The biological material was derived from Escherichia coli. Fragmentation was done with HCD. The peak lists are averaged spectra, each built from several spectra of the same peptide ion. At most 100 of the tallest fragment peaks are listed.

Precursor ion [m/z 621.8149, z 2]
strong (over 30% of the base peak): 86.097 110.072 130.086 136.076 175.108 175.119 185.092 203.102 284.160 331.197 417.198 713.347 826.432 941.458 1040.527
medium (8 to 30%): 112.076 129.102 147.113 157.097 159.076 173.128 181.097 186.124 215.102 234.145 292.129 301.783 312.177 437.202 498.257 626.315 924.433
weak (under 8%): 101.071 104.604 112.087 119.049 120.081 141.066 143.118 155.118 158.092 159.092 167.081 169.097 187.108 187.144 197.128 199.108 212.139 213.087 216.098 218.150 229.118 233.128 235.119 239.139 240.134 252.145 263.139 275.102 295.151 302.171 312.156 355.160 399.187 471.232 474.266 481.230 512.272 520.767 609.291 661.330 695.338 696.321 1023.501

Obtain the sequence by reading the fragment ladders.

The precursor has m/z 621.8149 and charge 2+, which gives a neutral mass of 1241.615 Da.

y ladder (C-terminus first), start = water + proton (19.018):
y1 175.119: +156.101 = R
y2 312.177: +137.058 = H
y3 498.257: +186.080 = W
y4 626.315: +128.058 = Q
y5 713.347: +87.032 = S
y6 826.432: +113.085 = L/I
y7 941.458: +115.026 = D
y8 1040.527: +99.069 = V
Last y ion to MH+: 202.10 = a gap that may be A + M, or C + V, or T + T (this step gives no order)

b series (read from the N-terminus; start 1.007, a proton):
b2 203.102: +202.095 = a gap that may be A + M, or C + V, or T + T (this step gives no order)
b3 302.171: +99.069 = V
b4 417.198: +115.027 = D

Combined: (202.095 Da)VDLSQWHR. These steps give only the mass of each gap. I and L are not distinguished.

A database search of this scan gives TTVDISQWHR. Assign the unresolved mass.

Gap 202.095 -> TT (202.095)
Total: 1241.615 Da calculated, 1241.615 Da from the precursor.

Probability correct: 99%
Fragment matches: immonium L/I = 86.097, immonium Q = 101.071, immonium H = 110.072, immonium R-NH3 = 112.087, y1-NH3 = 158.092, immonium W = 159.092, a2 = 175.108, y1 = 175.119, b2-H2O = 185.092, internal VD-CO = 187.108, b2 = 203.102, internal VD = 215.102, internal SQ = 216.098, internal DI = 229.118, b3-H2O = 284.160, y2-NH3 = 295.151, b3 = 302.171, y2 = 312.177, b4-H2O = 399.187, b4 = 417.198, y7²⁺ = 471.232, y3-NH3 = 481.230, y3 = 498.257, b5-H2O = 512.272, y8²⁺ = 520.767, y4-NH3 = 609.291, y4 = 626.315, y5-H2O = 695.338, y5-NH3 = 696.321, y5 = 713.347, y6 = 826.432, y7-NH3 = 924.433, y7 = 941.458, y8-NH3 = 1023.501, y8 = 1040.527